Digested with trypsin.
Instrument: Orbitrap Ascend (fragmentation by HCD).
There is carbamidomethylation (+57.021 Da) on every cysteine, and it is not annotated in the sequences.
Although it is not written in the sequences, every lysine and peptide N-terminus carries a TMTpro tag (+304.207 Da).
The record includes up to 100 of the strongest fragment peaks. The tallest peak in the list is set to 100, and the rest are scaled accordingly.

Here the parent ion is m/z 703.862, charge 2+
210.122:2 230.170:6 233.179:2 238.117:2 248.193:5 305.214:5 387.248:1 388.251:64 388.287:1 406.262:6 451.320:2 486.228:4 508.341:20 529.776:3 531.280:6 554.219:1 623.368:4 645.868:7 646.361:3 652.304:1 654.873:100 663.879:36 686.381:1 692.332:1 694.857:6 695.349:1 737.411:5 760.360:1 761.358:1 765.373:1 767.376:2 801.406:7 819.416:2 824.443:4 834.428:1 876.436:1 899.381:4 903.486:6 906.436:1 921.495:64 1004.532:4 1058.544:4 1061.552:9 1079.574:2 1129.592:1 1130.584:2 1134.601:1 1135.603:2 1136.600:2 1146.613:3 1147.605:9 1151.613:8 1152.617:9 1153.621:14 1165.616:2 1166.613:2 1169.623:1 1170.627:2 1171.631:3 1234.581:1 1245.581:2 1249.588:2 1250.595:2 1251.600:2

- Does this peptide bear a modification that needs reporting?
  Yes, it is modified: phosphorylation on T1.

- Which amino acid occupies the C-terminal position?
  It is lysine (K).

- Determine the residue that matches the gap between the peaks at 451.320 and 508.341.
  The residue matching the gap of 57.021 is glycine (G), residue mass 57.021.

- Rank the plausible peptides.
  T(ph)PSNDGK
Estimated confidence: confident

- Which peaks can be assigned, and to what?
  305.214 tag ion
451.320 y1+
486.228 b1+
508.341 y2+
623.368 y3+
652.304 b3-H2O+
654.873 parent-H3PO4++
686.381 b4-H3PO4+
694.857 parent-H2O++
695.349 parent-NH3++
737.411 y4+
801.406 b5-H3PO4+
824.443 y5+
899.381 b5+
903.486 y6-H2O+
921.495 y6+